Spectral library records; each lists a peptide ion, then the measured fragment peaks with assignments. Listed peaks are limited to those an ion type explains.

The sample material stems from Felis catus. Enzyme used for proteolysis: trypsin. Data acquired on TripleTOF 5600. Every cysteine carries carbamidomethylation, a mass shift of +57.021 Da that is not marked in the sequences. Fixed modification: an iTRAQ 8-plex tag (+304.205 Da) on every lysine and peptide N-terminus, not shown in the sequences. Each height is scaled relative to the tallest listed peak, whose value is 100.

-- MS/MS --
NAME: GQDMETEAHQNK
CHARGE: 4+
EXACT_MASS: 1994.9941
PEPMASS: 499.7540
peak_mz | RelativeIntensity | Annotation
:-: | :-: | :-:
104.05 | 14.9 | imm(M)
110.07 | 53.0 | imm(H)
305.21 | 22.9 | whole tag
362.23 | 56.2 | b1
439.19 | 10.2 | int(TEAH)
451.31 | 22.1 | y1
462.30 | 10.6 | a2
490.29 | 26.9 | b2
565.36 | 34.6 | y2
588.29 | 14.9 | b3-NH3
605.32 | 100.0 | b3
676.39 | 15.5 | y3-NH3
693.41 | 27.1 | y3
736.37 | 11.1 | b4
830.48 | 11.7 | y4
901.52 | 8.2 | y5
1131.61 | 14.1 | y7
1260.67 | 7.7 | y8
Match confidence: near certain, 99%

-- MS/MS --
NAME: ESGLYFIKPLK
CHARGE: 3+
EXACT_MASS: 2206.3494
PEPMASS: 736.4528
peak_mz | RelativeIntensity | Annotation
:-: | :-: | :-:
136.07 | 28.5 | imm(Y)
305.21 | 42.2 | whole tag
434.25 | 78.8 | b1
451.32 | 72.6 | y1
521.28 | 13.6 | b2
560.29 | 13.1 | b3-H2O
564.41 | 15.1 | y2
578.30 | 74.9 | b3
661.45 | 96.4 | y3
663.40 | 36.2 | a4
691.39 | 100.0 | b4
826.45 | 7.2 | a5
854.45 | 96.8 | b5
1001.52 | 19.5 | b6
1002.52 | 20.2 | b6 13C
1093.75 | 11.6 | y4
1114.61 | 26.3 | b7
1546.92 | 18.6 | b8
Match confidence: near certain, 99%

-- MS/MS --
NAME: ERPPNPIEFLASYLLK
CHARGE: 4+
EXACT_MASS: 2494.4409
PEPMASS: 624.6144
peak_mz | RelativeIntensity | Annotation
:-: | :-: | :-:
136.08 | 50.0 | imm(Y)
434.26 | 4.1 | b1
451.31 | 44.0 | y1
564.40 | 33.7 | y2
590.36 | 4.7 | b2
677.48 | 7.1 | y3
749.41 | 10.5 | b10++
776.43 | 3.1 | b11-NH3++
784.93 | 5.5 | b11++
819.46 | 4.5 | b12-H2O++
870.51 | 3.0 | a5
898.51 | 30.1 | b5
995.55 | 18.7 | b6
1108.63 | 21.5 | b7
1209.69 | 2.9 | a8
1237.67 | 100.0 | b8
1356.75 | 11.0 | a9
1366.74 | 3.1 | b9-H2O
1384.75 | 46.7 | b9
1497.86 | 10.1 | b10
1637.88 | 13.3 | b12-H2O
Match confidence: near certain, 99%

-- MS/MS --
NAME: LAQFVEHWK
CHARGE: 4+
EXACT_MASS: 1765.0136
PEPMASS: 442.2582
peak_mz | RelativeIntensity | Annotation
:-: | :-: | :-:
110.07 | 100.0 | imm(H)
159.09 | 18.3 | imm(W)
390.30 | 20.1 | a1
418.29 | 73.7 | b1
451.33 | 40.2 | y1
489.34 | 25.6 | b2
637.41 | 27.4 | y2
774.46 | 18.7 | y3
1002.56 | 6.0 | y5
Match confidence: near certain, 99%